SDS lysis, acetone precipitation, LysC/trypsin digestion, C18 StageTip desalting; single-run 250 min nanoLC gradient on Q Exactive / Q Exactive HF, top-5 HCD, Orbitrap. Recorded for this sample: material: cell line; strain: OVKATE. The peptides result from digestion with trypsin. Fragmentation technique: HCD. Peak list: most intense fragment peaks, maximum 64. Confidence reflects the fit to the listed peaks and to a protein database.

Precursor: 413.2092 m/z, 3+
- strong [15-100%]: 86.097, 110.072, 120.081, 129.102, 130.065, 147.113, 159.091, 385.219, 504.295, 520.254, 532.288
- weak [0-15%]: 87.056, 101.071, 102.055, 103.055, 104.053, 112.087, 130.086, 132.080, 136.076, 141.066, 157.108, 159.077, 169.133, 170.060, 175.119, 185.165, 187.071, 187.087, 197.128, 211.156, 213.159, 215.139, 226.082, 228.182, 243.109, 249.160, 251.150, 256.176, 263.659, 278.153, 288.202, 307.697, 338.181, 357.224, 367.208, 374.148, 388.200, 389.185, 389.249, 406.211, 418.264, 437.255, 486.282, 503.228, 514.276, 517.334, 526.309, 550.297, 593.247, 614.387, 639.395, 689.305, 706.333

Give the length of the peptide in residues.
Peptide length = 9 residues.

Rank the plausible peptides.
RVEFWNQMK, probability 0.99

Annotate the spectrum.
87.056 N immonium
101.071 Q immonium
102.055 E immonium
104.053 M immonium
112.087 R-NH3 immonium
120.081 b2-NH3++
129.102 y1-H2O
130.086 y1-NH3
147.113 y1
159.091 W immonium
228.182 a2
243.109 internal-NQ
256.176 b2
278.153 y2
357.224 a3
367.208 b3-H2O
374.148 internal-NQM
385.219 b3
388.200 y3-H2O
389.185 y3-NH3
406.211 y3
503.228 y4-NH3
504.295 a4
514.276 b4-H2O
520.254 y4
532.288 b4
689.305 y5-NH3
706.333 y5